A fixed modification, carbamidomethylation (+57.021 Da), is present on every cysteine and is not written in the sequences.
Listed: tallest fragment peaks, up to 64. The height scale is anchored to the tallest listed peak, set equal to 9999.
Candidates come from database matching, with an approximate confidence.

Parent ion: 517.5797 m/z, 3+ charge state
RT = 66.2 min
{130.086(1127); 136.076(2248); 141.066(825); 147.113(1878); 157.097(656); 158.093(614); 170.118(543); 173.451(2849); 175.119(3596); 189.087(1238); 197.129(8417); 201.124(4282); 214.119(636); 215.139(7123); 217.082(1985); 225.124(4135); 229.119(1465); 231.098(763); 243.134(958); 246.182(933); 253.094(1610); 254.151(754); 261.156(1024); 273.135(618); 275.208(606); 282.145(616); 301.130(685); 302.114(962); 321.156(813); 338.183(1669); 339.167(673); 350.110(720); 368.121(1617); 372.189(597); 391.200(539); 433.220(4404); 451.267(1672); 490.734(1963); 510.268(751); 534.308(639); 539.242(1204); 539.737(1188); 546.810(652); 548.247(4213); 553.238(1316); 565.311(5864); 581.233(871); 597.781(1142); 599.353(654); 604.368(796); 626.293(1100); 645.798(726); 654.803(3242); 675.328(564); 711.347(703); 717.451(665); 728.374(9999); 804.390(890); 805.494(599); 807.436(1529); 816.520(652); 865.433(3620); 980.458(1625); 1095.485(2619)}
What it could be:
- ELGGVDDHYNLYR: near certain
Modifications: none
Chemical formula: C68H99N19O23
Theoretical neutral mass: 1549.7161 Da
Share of listed intensity explained: 64%
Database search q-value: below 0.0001
Protein match: M18 family aminopeptidase (HMPREF0397_1392, D5RDV7)
Protein positions: 409-421
Protein's organism: Fusobacterium nucleatum
Precursor neutral mass: 1549.717 Da
Stretches of unproven order: none
Peak identities: 175.12 y1; 338.18 y2; 451.27 y3; 565.31 y4; 728.37 y5; 865.43 y6; 433.22 y6++; 980.46 y7; 490.73 y7++; 1095.49 y8; 548.25 y8++; 597.78 y9++; 626.29 y10++; 654.80 y11++; 711.35 y12++; 243.13 b2; 158.09 y1-NH3; 321.16 y2-NH3; 539.24 y8-H2O++; 539.74 y8-NH3++; 645.80 y11-H2O++; 225.12 b2-H2O; 282.15 b3-H2O; 339.17 b4-H2O; 215.14 a2; 157.10 int GV; 214.12 int GGV; 253.09 int DH; 273.14 int HY-CO; 301.13 int HY; 368.12 int DDH; 391.20 int YNL; 136.08 imm Y

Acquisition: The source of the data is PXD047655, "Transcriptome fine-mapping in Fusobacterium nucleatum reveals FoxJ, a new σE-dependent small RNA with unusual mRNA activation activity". This one is from Fusobacterium nucleatum subsp. nucleatum ATCC 23726. Gel band excision with in-gel trypsin digestion, or reduction/alkylation, acetone precipitation, Lys-C/trypsin digestion of total protein; nanoLC-MS/MS on Orbitrap Fusion ETD with EASY-nLC 1000; MaxQuant label-free quantification. Sample details: strain: ATCC 23726; material: cells; genome: NZ_CP028109.1. Digestion was done with trypsin. Setup: Orbitrap Fusion, HCD.